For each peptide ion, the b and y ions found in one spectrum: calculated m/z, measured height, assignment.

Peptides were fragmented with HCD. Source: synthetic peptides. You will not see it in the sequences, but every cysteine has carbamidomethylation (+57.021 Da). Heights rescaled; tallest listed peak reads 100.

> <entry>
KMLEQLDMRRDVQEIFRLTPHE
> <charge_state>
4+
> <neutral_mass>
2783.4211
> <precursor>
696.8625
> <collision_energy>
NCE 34
148.060|56 "y1", 260.143|9 "b2", 285.119|23 "y2", 338.191|2 "y8+++", 373.227|5 "b3", 382.172|28 "y3", 450.240|5 "y7++", 472.908|4 "b11+++", 502.269|5 "b4", 506.782|11 "y8++"
547.290|2 "y13+++", 548.617|2 "b13+++", 571.304|3 "y9++", 591.631|2 "b14+++", 596.304|3 "y5", 629.326|5 "b15+++", 635.333|3 "y10++", 643.004|100 "y15+++", 651.344|3 "b10++", 681.346|8 "y16+++"
684.867|6 "y11++", 708.858|10 "b11++", 719.041|6 "y17+++", 730.382|6 "b17+++", 742.381|4 "y12++", 743.412|4 "b6", 752.405|3 "y6", 758.392|3 "b12++", 761.727|14 "y18+++", 801.759|22 "b19+++"
804.741|22 "y19+++", 820.431|7 "y13++", 822.421|11 "b13++", 834.110|4 "b20+++", 842.436|87 "y20+++", 858.439|21 "b7", 879.797|15 "b21+++", 886.116|86 "y21+++", 899.473|4 "y7", 943.485|4 "b15++"
964.002|3 "y15++", 1012.557|3 "y8"
$$$$

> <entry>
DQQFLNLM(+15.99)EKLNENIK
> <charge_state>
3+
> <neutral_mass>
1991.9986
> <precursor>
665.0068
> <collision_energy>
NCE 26
147.113|5 "y1", 244.093|48 "b2", 260.197|2 "y2", 372.151|20 "b3", 374.240|4 "y3", 429.756|1 "y7++", 503.282|1 "y4", 519.220|7 "b4", 567.795|6 "y9++", 617.325|5 "y5"
624.337|14 "y10++", 632.306|3 "b5", 681.358|41 "y11++", 730.409|6 "y6", 737.900|61 "y12++", 811.435|100 "y13++", 875.464|79 "y14++", 987.547|3 "y8", 1134.582|3 "y9", 1247.666|1 "y10"
1361.709|1 "y11"
$$$$

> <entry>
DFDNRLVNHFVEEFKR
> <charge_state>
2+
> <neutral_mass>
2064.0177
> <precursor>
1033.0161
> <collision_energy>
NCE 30
175.119|32 "y1", 303.214|1 "y2", 450.282|8 "y3", 579.325|9 "y4", 629.802|1 "b10++", 648.274|4 "b5", 679.336|1 "b11++", 708.367|1 "y5", 743.857|1 "b12++", 761.358|1 "b6"
787.434|2 "y12++", 807.436|1 "y6", 808.379|3 "b13++", 844.455|100 "y13++", 860.426|2 "b7", 881.913|1 "b14++", 901.968|4 "y14++", 945.960|3 "b15++", 954.504|4 "y7", 974.469|3 "b8"
975.503|66 "y15++", 1091.563|2 "y8", 1111.528|2 "b9", 1205.606|2 "y9", 1304.675|3 "y10", 1357.665|2 "b11", 1417.759|3 "y11", 1486.707|3 "b12", 1615.750|2 "b13", 1890.913|6 "b15"
$$$$